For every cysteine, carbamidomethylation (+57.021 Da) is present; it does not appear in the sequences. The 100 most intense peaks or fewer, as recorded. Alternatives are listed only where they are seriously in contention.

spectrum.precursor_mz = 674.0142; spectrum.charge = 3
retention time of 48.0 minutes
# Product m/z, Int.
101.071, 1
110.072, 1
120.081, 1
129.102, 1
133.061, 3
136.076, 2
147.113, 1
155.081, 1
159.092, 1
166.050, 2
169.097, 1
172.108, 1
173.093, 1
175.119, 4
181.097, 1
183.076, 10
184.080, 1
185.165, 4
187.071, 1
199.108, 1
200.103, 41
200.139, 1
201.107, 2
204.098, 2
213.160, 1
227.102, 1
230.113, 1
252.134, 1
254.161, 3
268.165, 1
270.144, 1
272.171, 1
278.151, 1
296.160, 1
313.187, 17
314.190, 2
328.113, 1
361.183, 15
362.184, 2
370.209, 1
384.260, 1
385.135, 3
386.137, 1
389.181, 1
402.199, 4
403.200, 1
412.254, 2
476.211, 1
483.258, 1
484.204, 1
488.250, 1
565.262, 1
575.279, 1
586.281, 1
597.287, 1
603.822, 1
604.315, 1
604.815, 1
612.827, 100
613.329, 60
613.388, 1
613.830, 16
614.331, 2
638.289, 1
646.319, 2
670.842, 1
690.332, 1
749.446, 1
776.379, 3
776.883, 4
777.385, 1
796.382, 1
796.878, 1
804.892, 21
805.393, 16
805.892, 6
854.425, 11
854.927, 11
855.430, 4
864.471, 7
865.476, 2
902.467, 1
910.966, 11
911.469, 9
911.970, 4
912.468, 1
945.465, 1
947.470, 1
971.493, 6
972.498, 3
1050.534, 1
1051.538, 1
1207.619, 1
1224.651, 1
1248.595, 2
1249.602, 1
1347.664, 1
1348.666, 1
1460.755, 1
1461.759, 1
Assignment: AQLVGPDDPRPWLVDGER 0.99
PTMs: none
Formula: C89H138N26O28
Intensity explained: 88%
From protein: Conserved protein (Rv1875, O07754)
Location: 85-102
Order not shown by the fragments: A1-Q2, P6-D8, P9-R10, P11-L13, G16-E17
Ion assignments: y1 at 175.12, y3 at 361.18, y3 2+ at 181.10, y4 at 476.21, y5 at 575.28, y8 at 971.49, y10 at 1224.65, y10 2+ at 612.83, y13 2+ at 776.38, y14 2+ at 804.89, y15 2+ at 854.43, y16 2+ at 910.97, b2 at 200.10, b3 at 313.19, b4 at 412.25, b8 at 796.38, y10-NH3 at 1207.62, y10-H2O 2+ at 603.82, y10-NH3 2+ at 604.32, b2-NH3 at 183.08, b3-NH3 at 296.16, a2 at 172.11, a4 at 384.26, int. GP at 155.08, int. LV-CO at 185.17, int. GE at 187.07, int. LV at 213.16, int. PR at 254.16, int. PDD at 328.11, int. GPDD at 385.14, int. PRPWLV at 749.45, imm. Q at 101.07, imm. W at 159.09, b2-NH3 isotope at 184.08, b2 isotope at 201.11, b3 isotope at 314.19, y3 isotope at 362.18, int. GPDD isotope at 386.14, y10-NH3 2+ isotope at 604.82, y10 2+ isotope at 613.33, y10 2+ 2nd isotope at 613.83, y10 2+ 3rd isotope at 614.33, y13 2+ isotope at 776.88, y13 2+ 2nd isotope at 777.39, y14 2+ isotope at 805.39, y14 2+ 2nd isotope at 805.89, y15 2+ isotope at 854.93, y15 2+ 2nd isotope at 855.43, y16 2+ isotope at 911.47, y16 2+ 2nd isotope at 911.97, y16 2+ 3rd isotope at 912.47, y8 isotope at 972.50

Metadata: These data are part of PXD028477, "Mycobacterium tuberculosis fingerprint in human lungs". The study covers Homo sapiens and Mycobacterium tuberculosis H37Rv. The peptides come from proteins digested with trypsin. The peptides were measured on Q Exactive HF-X.